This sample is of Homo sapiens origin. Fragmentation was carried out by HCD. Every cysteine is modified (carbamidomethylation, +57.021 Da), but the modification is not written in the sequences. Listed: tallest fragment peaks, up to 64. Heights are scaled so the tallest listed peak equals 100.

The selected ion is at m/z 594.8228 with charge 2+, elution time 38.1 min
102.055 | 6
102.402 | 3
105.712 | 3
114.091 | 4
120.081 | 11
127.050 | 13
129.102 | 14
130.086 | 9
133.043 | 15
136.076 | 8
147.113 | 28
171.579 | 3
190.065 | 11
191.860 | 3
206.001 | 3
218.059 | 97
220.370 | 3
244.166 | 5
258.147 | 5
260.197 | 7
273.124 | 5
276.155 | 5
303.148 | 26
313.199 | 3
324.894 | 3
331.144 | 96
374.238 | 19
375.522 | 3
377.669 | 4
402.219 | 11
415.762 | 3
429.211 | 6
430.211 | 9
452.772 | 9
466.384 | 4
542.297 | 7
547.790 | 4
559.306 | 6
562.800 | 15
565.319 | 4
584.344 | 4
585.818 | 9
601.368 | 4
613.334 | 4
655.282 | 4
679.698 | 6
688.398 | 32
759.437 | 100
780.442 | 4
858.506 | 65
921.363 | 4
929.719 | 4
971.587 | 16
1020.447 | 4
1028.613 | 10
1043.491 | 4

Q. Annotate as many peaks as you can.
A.
759.437  y(7)
218.059  b(2)
331.144  b(3)
858.506  y(8)
688.398  y(6)
147.113  y(1)
303.148  a(3)
374.238  y(3)
971.587  y(9)
133.043  a(1)
129.102  y(1)-18
402.219  a(4)
190.065  a(2)
1028.613  y(10)
430.211  b(4)
130.086  y(1)-17
585.818  precursor-18^2+
260.197  y(2)
429.211  int(SNLN)
258.147  int(VAS)
584.344  y(5)-17
601.368  y(5)

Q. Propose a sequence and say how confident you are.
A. CGLVASNLNLK
Conf.: very high

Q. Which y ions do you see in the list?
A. y1, y2, y3, y5, y6, y7, y8, y9 and y10.